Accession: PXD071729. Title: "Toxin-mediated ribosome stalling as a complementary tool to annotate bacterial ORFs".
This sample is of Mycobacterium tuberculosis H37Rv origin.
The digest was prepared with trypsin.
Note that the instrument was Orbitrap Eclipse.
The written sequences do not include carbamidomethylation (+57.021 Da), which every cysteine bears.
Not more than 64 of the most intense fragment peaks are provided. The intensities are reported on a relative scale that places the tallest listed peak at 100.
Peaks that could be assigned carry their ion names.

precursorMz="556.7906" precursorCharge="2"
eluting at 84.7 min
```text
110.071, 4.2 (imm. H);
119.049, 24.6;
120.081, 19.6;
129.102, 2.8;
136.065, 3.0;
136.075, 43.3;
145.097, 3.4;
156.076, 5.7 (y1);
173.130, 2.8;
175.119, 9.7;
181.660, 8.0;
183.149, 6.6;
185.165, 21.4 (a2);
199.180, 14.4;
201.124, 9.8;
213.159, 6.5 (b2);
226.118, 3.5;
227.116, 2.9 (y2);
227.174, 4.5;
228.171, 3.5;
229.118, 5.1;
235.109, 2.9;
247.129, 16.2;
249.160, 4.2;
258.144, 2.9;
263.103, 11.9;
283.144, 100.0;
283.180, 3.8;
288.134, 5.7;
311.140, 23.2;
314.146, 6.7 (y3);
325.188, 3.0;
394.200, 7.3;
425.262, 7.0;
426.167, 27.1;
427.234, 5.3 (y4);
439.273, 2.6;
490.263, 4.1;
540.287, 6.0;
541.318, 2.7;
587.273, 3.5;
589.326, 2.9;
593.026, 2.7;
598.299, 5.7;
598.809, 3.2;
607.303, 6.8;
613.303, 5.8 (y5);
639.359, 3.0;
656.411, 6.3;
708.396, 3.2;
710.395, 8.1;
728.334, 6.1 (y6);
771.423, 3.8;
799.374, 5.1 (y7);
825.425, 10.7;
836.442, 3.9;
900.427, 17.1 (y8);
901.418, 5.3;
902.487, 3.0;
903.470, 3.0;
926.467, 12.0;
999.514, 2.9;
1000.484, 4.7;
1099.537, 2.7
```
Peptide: LVTADWLSAH
Probability correct: 90%
Chemical formula: C51H77N13O15
Theoretical neutral mass: 1111.5662 Da
Error: +0.4 ppm
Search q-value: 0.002
Source protein: Putative thiosulfate sulfurtransferase SseA (sseA, P9WHF7)
Residues: 20-29
Protein's organism: Mycobacterium tuberculosis
Precursor neutral mass: 1111.567 Da
Peptide ends: one end was not made by the enzyme